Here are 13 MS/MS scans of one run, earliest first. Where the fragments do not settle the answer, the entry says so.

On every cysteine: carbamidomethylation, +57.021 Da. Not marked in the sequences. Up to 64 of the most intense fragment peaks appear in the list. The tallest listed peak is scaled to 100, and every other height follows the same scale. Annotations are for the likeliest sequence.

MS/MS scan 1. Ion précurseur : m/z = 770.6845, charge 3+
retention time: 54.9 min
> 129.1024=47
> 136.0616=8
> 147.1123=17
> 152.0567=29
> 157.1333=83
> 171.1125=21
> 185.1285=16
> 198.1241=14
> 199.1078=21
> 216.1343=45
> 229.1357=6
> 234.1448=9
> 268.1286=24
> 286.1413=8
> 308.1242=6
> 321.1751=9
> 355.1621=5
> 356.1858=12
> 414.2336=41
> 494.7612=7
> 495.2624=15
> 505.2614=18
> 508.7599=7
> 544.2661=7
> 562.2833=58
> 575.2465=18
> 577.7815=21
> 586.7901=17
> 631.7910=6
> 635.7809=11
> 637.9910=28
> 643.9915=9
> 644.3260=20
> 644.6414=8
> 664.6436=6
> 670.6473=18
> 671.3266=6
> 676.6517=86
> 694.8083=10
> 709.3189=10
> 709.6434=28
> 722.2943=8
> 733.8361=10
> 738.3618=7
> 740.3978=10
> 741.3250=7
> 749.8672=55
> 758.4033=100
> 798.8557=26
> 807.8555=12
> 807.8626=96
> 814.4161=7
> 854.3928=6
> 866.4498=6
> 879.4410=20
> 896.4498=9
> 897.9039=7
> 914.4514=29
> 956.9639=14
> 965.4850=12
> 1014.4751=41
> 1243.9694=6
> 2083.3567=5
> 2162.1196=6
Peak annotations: 147.1123 y(1), 234.1448 y(2), 321.1751 y(3), 505.2614 y(5), 562.2833 y(6), 758.4033 y(8), 575.2465 y(11)++, 631.7910 y(12)++, 185.1285 b(2), 129.1024 y(1)-H2O, 216.1343 y(2)-H2O, 544.2661 y(6)-H2O, 644.3260 y(7)-NH3, 740.3978 y(8)-H2O, 914.4514 y(10)-H3PO4, 694.8083 y(14)-H3PO4++, 807.8626 y(16)-H3PO4++, 1014.4751 y(20)-H3PO4++, 157.1333 a(2), 171.1125 internal PT-CO, 199.1078 internal PT, 268.1286 internal PTS-H2O, 286.1413 internal PTS, 414.2336 internal PTSK
Leading candidate: ALPTSKPEGS(+79.97)LHSS(+79.97)PVGPSSSK 85% / ALPTSKPEGS(+79.97)LHS(+79.97)SPVGPSSSK 10%
The doubt is over which residue is modified.
Elemental formula: C92H154N26O39P2 | Species: Homo sapiens | Neutral mass: 2309.032 Da

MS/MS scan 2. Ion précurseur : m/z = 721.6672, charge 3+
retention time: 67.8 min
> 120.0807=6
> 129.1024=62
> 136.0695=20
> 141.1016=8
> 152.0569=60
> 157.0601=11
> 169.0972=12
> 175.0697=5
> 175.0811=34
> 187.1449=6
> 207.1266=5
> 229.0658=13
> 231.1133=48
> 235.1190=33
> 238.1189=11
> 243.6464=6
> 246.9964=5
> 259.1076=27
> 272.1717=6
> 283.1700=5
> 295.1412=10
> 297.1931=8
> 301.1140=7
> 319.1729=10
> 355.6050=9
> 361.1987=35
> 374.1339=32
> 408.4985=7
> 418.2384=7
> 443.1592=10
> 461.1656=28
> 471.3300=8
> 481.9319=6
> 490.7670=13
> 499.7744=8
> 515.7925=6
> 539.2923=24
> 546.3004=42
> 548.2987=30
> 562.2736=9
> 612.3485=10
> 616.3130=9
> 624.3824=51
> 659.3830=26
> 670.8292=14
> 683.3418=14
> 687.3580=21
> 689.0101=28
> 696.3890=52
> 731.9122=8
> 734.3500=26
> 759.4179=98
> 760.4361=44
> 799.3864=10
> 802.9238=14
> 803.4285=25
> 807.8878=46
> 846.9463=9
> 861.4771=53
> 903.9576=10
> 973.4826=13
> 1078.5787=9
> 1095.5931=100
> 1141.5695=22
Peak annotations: 319.1729 y(3), 418.2384 y(4), 546.3004 y(5), 659.3830 y(6), 760.4361 y(7), 861.4771 y(8), 499.7744 y(9)++, 1095.5931 y(10), 548.2987 y(10)++, 612.3485 y(11)++, 696.3890 y(13)++, 259.1076 b(2), 374.1339 b(3), 461.1656 b(4), 490.7670 y(9)-H2O++, 539.2923 y(10)-H2O++, 759.4179 y(15)-H3PO4++, 799.3864 y(15)-H2O++, 802.9238 y(16)-H3PO4++, 903.9576 y(18)-H3PO4++, 443.1592 b(4)-H2O, 231.1133 a(2), 689.0101 precursor-H3PO4+++, 141.1016 internal PA-CO, 157.0601 internal SS-H2O, 169.0972 internal PA, 175.0697 internal SS, 235.1190 internal PH, 297.1931 internal PAK, 120.0807 imm F, 803.4285 y(16)-H3PO4++ isotope
Leading candidate: (-17.03)-QFDSSGS(+79.97)PAKPHTTLQVSGR 98%
Elemental formula: C89H140N27O34P | Species: Homo sapiens | Neutral mass: 2161.980 Da

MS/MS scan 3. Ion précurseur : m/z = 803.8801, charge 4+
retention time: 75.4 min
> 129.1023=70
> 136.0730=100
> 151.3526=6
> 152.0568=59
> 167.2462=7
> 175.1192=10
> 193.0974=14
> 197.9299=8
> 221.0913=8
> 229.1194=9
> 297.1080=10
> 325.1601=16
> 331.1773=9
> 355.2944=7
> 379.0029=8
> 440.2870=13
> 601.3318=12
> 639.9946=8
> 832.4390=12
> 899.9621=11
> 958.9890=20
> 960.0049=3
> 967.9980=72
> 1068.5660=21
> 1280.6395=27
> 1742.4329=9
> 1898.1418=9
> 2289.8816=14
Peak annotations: 175.1192 y(1), 601.3318 y(5), 1068.5660 y(10), 1280.6395 y(12), 832.4390 y(16)++, 967.9980 y(19)++, 325.1601 b(3), 958.9890 y(19)-H2O++
Leading candidate: (-17.03)-QGRPS(+79.97)PTS(+79.97)PVKPSSPASKPDGPAELPLTDR 25% / (-17.03)-QGRPS(+79.97)PTSPVKPSS(+79.97)PASKPDGPAELPLTDR 10% / (-17.03)-QGRPSPTS(+79.97)PVKPSS(+79.97)PASKPDGPAELPLTDR 10%
The doubt is over which residue is modified.
Neutral mass: 3211.491 Da

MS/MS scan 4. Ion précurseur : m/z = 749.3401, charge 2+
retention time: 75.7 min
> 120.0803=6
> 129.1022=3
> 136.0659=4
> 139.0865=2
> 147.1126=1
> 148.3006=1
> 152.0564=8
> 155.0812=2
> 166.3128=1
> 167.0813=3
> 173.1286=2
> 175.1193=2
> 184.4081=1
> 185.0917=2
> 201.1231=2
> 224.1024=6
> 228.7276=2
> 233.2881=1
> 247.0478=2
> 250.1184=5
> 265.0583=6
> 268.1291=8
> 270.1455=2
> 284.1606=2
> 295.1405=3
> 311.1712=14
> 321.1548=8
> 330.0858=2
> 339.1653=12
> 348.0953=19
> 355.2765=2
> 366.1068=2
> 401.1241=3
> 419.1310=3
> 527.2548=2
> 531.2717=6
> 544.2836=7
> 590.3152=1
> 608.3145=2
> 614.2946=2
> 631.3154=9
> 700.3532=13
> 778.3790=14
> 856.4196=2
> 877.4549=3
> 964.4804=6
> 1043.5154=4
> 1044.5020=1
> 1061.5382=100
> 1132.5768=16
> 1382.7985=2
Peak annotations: 175.1193 y(1), 544.2836 y(5), 631.3154 y(6), 778.3790 y(7), 877.4549 y(8), 964.4804 y(9), 1061.5382 y(10), 531.2717 y(10)++, 1132.5768 y(11), 265.0583 b(2), 366.1068 b(3), 527.2548 y(5)-NH3, 614.2946 y(6)-NH3, 1043.5154 y(10)-H2O, 1044.5020 y(10)-NH3, 608.3145 y(12)-H2O++, 167.0813 b(2)-H3PO4, 247.0478 b(2)-H2O, 268.1291 b(3)-H3PO4, 348.0953 b(3)-H2O, 339.1653 b(4)-H3PO4, 419.1310 b(4)-H2O, 856.4196 b(9)-H3PO4, 700.3532 precursor-H3PO4++, 185.0917 internal PS, 270.1455 internal PTA, 284.1606 internal PSV, 120.0803 imm F
Leading candidate: S(+79.97)PTAPSVFSPTGNR 98%
Elemental formula: C61H97N18O24P | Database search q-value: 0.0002 | Species: Homo sapiens | Neutral mass: 1496.666 Da

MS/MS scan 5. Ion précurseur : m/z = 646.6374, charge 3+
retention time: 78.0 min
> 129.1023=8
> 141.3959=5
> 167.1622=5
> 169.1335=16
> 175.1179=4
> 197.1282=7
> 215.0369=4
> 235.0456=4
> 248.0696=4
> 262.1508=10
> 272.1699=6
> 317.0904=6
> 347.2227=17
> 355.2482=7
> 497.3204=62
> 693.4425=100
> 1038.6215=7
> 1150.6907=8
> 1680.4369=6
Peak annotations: 175.1179 y(1), 272.1699 y(2), 497.3204 y(4), 693.4425 y(6), 347.2227 y(6)++, 1150.6907 y(11), 248.0696 b(2), 317.0904 b(3)-H3PO4, 169.1335 internal PV-CO, 197.1282 internal PV
Leading candidate: SCS(+79.97)MNQLSSGIPVPKPR 60% / S(+79.97)CSMNQLSSGIPVPKPR 15% / SCSMNQLS(+79.97)SGIPVPKPR 5% / SCSMNQLSS(+79.97)GIPVPKPR 5%
The doubt is over which residue is modified.
Species: Homo sapiens | Neutral mass: 1936.890 Da

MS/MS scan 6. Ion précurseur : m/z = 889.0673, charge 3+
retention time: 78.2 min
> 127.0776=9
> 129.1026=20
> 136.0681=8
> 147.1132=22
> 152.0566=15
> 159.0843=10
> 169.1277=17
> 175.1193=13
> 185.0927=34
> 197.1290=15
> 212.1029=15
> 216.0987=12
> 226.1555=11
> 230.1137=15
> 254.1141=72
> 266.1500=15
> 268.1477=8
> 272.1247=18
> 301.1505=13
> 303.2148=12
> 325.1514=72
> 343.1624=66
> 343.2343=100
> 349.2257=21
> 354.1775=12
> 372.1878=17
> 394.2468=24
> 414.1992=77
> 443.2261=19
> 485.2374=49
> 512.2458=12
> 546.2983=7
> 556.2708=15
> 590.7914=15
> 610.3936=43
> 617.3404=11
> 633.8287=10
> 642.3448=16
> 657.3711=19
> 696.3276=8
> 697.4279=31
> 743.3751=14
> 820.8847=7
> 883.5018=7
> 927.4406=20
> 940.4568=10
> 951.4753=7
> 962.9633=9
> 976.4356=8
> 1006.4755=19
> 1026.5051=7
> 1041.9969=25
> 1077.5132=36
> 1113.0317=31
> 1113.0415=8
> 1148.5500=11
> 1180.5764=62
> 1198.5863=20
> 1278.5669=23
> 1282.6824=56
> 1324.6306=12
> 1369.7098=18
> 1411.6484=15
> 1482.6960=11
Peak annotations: 175.1193 y(1), 303.2148 y(2), 546.2983 y(5), 617.3404 y(6), 976.4356 y(22)++, 185.0927 b(2), 272.1247 b(3), 343.1624 b(4), 414.1992 b(5), 485.2374 b(6), 556.2708 b(7), 743.3751 y(8)-H3PO4, 1026.5051 y(11)-H3PO4, 1180.5764 y(13)-H3PO4, 590.7914 y(13)-H3PO4++, 1324.6306 y(15)-H3PO4, 1411.6484 y(16)-H3PO4, 1482.6960 y(17)-H3PO4, 820.8847 y(19)-H3PO4++, 962.9633 y(23)-H3PO4++, 1006.4755 y(24)-H3PO4++, 1041.9969 y(25)-H3PO4++, 1077.5132 y(26)-H3PO4++, 1113.0317 y(27)-H3PO4++, 1148.5500 y(28)-H3PO4++, 254.1141 b(3)-H2O, 325.1514 b(4)-H2O, 696.3276 b(9)-H2O, 212.1029 internal GPG, 216.0987 internal ASG, 230.1137 internal ASA, 301.1505 internal ASAA, 372.1878 internal GGEK
Leading candidate: (+42.01)-AASAAAASAAAASAASGSPGPGEGS(+79.97)AGGEKR 99%
Elemental formula: C103H170N35O46P | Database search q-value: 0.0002 | Species: Homo sapiens | Neutral mass: 2664.180 Da

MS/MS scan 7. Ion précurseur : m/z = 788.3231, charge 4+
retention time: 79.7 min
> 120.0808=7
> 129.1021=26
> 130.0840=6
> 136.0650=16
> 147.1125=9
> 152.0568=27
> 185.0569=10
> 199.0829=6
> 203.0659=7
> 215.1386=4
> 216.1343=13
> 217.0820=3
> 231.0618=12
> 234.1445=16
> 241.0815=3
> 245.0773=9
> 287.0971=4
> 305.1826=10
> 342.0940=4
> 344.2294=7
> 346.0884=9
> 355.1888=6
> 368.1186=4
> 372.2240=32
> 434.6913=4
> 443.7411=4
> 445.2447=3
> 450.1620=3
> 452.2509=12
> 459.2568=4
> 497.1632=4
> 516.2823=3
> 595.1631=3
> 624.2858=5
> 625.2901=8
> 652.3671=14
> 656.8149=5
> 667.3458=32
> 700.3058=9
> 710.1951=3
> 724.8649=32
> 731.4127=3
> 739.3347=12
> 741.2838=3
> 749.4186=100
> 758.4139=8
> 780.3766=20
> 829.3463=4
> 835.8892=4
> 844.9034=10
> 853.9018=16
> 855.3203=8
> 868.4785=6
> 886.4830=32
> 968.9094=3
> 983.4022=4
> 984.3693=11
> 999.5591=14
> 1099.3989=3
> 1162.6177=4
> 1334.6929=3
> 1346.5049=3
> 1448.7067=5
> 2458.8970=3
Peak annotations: 147.1125 y(1), 234.1445 y(2), 305.1826 y(3), 452.2509 y(4), 652.3671 y(6), 749.4186 y(7), 886.4830 y(8), 443.7411 y(8)++, 999.5591 y(9), 1162.6177 y(10), 667.3458 y(12)++, 1448.7067 y(13), 724.8649 y(13)++, 853.9018 y(15)++, 1346.5049 y(23)++, 216.1343 b(2), 372.2240 b(4), 459.2568 b(5), 741.2838 b(7), 855.3203 b(8), 984.3693 b(9), 1099.3989 b(10), 129.1021 y(1)-H2O, 130.0840 y(1)-NH3, 731.4127 y(7)-H2O, 868.4785 y(8)-H2O, 780.3766 y(14)-H2O++, 844.9034 y(15)-H2O++, 344.2294 a(4), 203.0659 internal DD-CO, 217.0820 internal ED-CO, 231.0618 internal DD, 245.0773 internal ED, 287.0971 internal DGN, 346.0884 internal DDD, 445.2447 internal PSLF, 450.1620 internal DGNY, 516.2823 internal PSLFA, 120.0808 imm F
Leading candidate: KSGVSS(+79.97)DNEDDDDEEDGNYLHPSLFASK 85% / KSGVS(+79.97)SDNEDDDDEEDGNYLHPSLFASK 15%
The doubt is over which residue is modified.
Elemental formula: C127H189N34O58P | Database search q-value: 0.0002 | Species: Homo sapiens | Neutral mass: 3149.263 Da

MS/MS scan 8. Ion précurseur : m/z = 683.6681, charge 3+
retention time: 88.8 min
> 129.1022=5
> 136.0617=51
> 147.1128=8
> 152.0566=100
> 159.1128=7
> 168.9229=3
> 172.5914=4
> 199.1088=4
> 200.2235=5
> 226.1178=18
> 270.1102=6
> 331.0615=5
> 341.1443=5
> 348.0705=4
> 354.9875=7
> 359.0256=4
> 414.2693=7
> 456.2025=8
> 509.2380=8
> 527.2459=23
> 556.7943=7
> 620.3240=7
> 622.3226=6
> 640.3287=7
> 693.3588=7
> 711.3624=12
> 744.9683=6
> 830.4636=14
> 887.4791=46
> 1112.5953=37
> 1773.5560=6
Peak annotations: 147.1128 y(1), 620.3240 y(6), 830.4636 y(8), 887.4791 y(9), 1112.5953 y(11), 556.7943 y(11)++, 129.1022 y(1)-H2O, 456.2025 b(5)-H3PO4, 527.2459 b(6)-H3PO4, 640.3287 b(7)-H3PO4, 711.3624 b(8)-H3PO4
Leading candidate: S(+79.97)VSEAALAQPQGPLGTDSLK 60% / SVS(+79.97)EAALAQPQGPLGTDSLK 30%
The doubt is over which residue is modified.
Species: Homo sapiens | Neutral mass: 2047.982 Da

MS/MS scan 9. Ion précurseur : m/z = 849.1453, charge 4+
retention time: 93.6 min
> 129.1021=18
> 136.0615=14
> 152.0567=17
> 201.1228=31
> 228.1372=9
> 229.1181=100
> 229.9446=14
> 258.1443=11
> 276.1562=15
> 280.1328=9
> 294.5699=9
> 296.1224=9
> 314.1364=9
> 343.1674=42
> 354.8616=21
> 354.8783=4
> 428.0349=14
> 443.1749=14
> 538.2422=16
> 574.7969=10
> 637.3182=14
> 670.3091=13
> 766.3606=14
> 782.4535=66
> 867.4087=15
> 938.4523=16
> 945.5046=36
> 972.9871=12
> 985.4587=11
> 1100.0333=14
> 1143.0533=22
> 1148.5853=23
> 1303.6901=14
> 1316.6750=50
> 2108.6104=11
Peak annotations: 276.1562 y(2), 637.3182 y(5), 766.3606 y(6), 867.4087 y(7), 938.4523 y(8), 1148.5853 y(10), 574.7969 y(10)++, 1316.6750 y(12), 229.1181 b(2), 129.1021 y(1)-H2O, 258.1443 y(2)-H2O, 1143.0533 y(22)-H3PO4++, 201.1228 a(2), 296.1224 internal PSE-H2O, 314.1364 internal PSE, 443.1749 internal PSEE, 670.3091 internal PSEEQV
Leading candidate: VELPSEEQVSGS(+79.97)QGPSEEKPAPLATEVFDEK 35% / VELPSEEQVSGSQGPS(+79.97)EEKPAPLATEVFDEK 30% / VELPSEEQVS(+79.97)GSQGPSEEKPAPLATEVFDEK 25%
The doubt is over which residue is modified.
Species: Homo sapiens | Neutral mass: 3392.552 Da

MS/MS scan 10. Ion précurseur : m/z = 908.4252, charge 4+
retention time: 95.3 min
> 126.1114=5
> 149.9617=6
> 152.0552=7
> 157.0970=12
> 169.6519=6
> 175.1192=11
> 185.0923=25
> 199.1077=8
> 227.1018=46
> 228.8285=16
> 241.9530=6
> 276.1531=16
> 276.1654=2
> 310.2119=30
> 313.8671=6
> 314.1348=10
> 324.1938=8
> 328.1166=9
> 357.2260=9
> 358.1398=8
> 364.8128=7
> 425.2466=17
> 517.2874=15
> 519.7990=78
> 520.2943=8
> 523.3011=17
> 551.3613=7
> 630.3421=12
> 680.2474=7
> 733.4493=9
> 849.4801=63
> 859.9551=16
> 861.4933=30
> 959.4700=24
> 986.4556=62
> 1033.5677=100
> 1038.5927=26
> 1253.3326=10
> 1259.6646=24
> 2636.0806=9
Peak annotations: 175.1192 y(1), 849.4801 y(7), 425.2466 y(7)++, 1033.5677 y(9), 517.2874 y(9)++, 1259.6646 y(11), 630.3421 y(11)++, 357.2260 b(3), 959.4700 b(8), 324.1938 y(5)-H2O++, 523.3011 b(5)-H3PO4, 861.4933 b(8)-H3PO4, 157.0970 internal PS-CO, 185.0923 internal PS, 199.1077 internal TP, 227.1018 internal PE, 314.1348 internal TPD, 328.1166 internal PDD
Leading candidate: SRIPS(+79.97)PLQPEMQGTPDDEPSEPEPSPSTLIYR 90%
Elemental formula: C153H241N40O58PS | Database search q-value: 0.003 | Species: Homo sapiens | Neutral mass: 3629.672 Da

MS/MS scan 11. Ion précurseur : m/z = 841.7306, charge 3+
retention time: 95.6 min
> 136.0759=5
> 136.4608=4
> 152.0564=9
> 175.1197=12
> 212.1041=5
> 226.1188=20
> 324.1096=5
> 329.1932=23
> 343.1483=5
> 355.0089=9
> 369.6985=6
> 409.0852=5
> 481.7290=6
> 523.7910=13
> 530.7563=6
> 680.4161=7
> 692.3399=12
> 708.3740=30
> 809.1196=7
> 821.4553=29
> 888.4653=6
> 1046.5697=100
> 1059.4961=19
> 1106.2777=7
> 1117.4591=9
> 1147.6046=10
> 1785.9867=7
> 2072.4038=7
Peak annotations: 175.1197 y(1), 708.3740 y(6), 821.4553 y(7), 1046.5697 y(9), 523.7910 y(9)++, 1147.6046 y(10), 1117.4591 b(9), 692.3399 b(6)-H3PO4, 888.4653 b(8)-H3PO4, 226.1188 internal PQ
Leading candidate: EQTLHT(+79.97)PVMMQTPQLTSTIMR 65% / EQT(+79.97)LHTPVMMQTPQLTSTIMR 20%
The doubt is over which residue is modified.
Species: Homo sapiens | Neutral mass: 2522.170 Da

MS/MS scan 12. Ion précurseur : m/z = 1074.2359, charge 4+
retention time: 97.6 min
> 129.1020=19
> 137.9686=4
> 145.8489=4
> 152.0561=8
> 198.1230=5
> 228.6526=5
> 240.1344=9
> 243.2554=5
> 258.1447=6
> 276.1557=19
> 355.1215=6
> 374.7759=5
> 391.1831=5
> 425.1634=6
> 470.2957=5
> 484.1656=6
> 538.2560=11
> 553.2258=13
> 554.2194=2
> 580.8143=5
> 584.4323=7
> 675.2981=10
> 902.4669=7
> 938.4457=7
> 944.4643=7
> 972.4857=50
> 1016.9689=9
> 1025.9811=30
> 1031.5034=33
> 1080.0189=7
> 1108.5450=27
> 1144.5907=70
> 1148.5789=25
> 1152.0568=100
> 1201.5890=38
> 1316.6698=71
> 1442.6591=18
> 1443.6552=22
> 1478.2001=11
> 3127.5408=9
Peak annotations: 276.1557 y(2), 391.1831 y(3), 538.2560 y(4), 938.4457 y(8), 1148.5789 y(10), 1316.6698 y(12), 972.4857 y(18)++, 1080.0189 y(20)++, 1108.5450 y(21)++, 1152.0568 y(22)++, 1201.5890 y(23)++, 129.1020 y(1)-H2O, 258.1447 y(2)-H2O, 675.2981 b(6)-H3PO4, 902.4669 b(8)-H3PO4, 1031.5034 b(9)-H3PO4, 1144.5907 b(10)-H3PO4, 470.2957 internal KVEL
Leading candidate: LS(+79.97)AEYEKVELPS(+79.97)EEQVSGSQGPSEEKPAPLATEVFDEK 90%
Elemental formula: C180H283N43O74P2 | Species: Homo sapiens | Neutral mass: 4292.914 Da

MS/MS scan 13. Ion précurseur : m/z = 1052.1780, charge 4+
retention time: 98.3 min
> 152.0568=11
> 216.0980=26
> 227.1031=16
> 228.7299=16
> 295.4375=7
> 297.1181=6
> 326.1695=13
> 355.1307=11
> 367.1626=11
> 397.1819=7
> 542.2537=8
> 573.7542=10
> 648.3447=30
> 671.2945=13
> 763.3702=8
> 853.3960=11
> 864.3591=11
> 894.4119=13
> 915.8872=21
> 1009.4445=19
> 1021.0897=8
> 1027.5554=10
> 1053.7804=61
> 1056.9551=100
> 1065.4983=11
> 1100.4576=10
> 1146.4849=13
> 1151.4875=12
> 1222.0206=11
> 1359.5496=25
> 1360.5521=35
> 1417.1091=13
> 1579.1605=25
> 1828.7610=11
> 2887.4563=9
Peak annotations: 648.3447 y(5), 763.3702 y(6), 894.4119 y(7), 1009.4445 y(8), 1146.4849 y(9), 573.7542 y(9)++, 1056.9551 y(19)++, 1100.4576 y(20)++, 1579.1605 y(28)++, 216.0980 b(2), 1222.0206 y(22)-H2O++, 542.2537 b(6)-H3PO4, 671.2945 b(7)-H3PO4, 227.1031 internal PE, 326.1695 internal PEV
Leading candidate: SQSAS(+79.97)VES(+79.97)IPEVLEECTSPADHSDSASVHDMDYVNPR 25% / SQS(+79.97)ASVES(+79.97)IPEVLEECTSPADHSDSASVHDMDYVNPR 25% / SQSAS(+79.97)VESIPEVLEECTS(+79.97)PADHSDSASVHDMDYVNPR 10% / SQS(+79.97)ASVESIPEVLEECTS(+79.97)PADHSDSASVHDMDYVNPR 10%
The doubt is over which residue is modified.
Neutral mass: 4204.683 Da

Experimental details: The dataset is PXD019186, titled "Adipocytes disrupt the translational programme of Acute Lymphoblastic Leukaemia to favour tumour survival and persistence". The sample analysed here came from Homo sapiens. Experimental condition: strain: Nalm-6; material: leukaemia cells isolated from co-culture; health: acute lymphoblastic leukaemia; medium: RPMI 1640 with 10% FBS; extract: phosphopeptides (TiO2 enrichment). Peptides were generated by digestion with trypsin. Data acquired on Q Exactive.